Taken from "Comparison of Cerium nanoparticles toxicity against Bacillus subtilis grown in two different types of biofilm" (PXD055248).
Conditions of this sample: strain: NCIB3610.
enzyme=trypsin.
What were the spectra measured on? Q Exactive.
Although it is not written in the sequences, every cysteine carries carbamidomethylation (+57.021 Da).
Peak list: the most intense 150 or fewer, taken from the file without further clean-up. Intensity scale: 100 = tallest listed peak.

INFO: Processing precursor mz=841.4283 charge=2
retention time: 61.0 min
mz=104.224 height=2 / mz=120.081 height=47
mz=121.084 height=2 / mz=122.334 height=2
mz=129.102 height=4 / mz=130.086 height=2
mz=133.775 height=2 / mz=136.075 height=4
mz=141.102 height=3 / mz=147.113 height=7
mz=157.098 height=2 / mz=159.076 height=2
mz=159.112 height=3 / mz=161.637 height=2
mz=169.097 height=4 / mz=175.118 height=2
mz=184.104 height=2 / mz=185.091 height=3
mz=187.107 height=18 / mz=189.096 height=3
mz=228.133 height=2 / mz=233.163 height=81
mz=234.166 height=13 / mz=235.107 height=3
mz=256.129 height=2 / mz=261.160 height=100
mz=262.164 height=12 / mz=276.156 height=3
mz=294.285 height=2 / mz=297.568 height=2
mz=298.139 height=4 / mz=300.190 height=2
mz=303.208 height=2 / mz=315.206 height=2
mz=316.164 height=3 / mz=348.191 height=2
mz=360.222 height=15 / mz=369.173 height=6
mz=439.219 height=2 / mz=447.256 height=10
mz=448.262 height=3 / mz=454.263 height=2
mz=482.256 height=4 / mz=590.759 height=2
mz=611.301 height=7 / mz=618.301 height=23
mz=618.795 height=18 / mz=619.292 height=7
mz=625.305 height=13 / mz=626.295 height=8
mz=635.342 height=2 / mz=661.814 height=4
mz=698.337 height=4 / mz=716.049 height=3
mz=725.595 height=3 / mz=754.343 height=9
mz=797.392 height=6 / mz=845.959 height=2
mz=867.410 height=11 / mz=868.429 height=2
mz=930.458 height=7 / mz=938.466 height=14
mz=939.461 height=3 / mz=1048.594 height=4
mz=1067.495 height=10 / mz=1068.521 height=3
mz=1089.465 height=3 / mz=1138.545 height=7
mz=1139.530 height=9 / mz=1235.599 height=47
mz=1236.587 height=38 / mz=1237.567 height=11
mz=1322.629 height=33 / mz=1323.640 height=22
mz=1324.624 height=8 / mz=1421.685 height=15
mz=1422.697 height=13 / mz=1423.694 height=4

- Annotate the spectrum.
  120.081 imm(F), 121.084 imm(F) iso1, 129.102 y1-H2O, 130.086 y1-NH3, 136.075 imm(Y), 141.102 int. PA-CO, 147.113 y1, 157.098 int. SP-CO, 159.112 int. VS-CO, 169.097 int. PA, 185.091 int. SP, 187.107 int. VS, 233.163 a2, 234.166 a2 iso1, 256.129 int. SPA, 261.160 b2, 262.164 b2 iso1, 276.156 y2, 298.139 int. PAE, 300.190 int. LVS, 360.222 b3, 439.219 y3, 447.256 b4, 448.262 b4 iso1, 611.301 int. PAEALE, 618.301 y10++, 625.305 y4, 661.814 y11++, 754.343 y5, 867.410 y6, 938.466 y7, 939.461 y7 iso1, 1067.495 y8, 1138.545 y9, 1235.599 y10, 1322.629 y11, 1323.640 y11 iso1, 1421.685 y12, 1422.697 y12 iso1, 1423.694 y12 iso2

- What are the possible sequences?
  FLVSPAEALEWYEK
Conf.: confident, 99%

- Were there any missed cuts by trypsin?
  None present.

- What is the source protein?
  Uncharacterized protein YxbC (yxbC, P46327), residues 81 to 94.

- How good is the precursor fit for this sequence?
  The theoretical m/z is 841.4272, which gives an error of +1.3 ppm.